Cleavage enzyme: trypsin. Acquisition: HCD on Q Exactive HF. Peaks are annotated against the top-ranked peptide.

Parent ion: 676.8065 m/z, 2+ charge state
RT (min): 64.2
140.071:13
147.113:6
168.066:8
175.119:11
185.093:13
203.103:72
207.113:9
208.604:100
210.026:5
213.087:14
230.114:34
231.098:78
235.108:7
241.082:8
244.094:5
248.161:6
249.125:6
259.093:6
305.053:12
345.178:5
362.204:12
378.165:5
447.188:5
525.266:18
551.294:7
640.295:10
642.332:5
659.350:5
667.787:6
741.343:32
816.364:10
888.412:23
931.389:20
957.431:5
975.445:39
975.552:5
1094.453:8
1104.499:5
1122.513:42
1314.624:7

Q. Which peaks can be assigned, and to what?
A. {"147.113": "y1 +K", "248.161": "y2 +T", "362.204": "y3 +N", "525.266": "y4 +Y", "640.295": "y5 +D", "741.343": "y6 +T", "888.412": "y7 +F", "975.445": "y8 +S", "1122.513": "y9 +F", "231.098": "b2 +TE", "378.165": "b3 +F", "345.178": "y3-NH3", "957.431": "y8-H2O", "1104.499": "y9-H2O", "213.087": "b2-H2O", "447.188": "b4-H2O", "203.103": "a2", "207.113": "int(FS-CO)", "235.108": "int(FS)", "249.125": "int(FT)"}

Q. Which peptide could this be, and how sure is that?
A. {"TEFSFTDYNTK": 0.99}

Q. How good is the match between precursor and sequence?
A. Theoretical m/z = 676.8039, thus error = +3.9 ppm.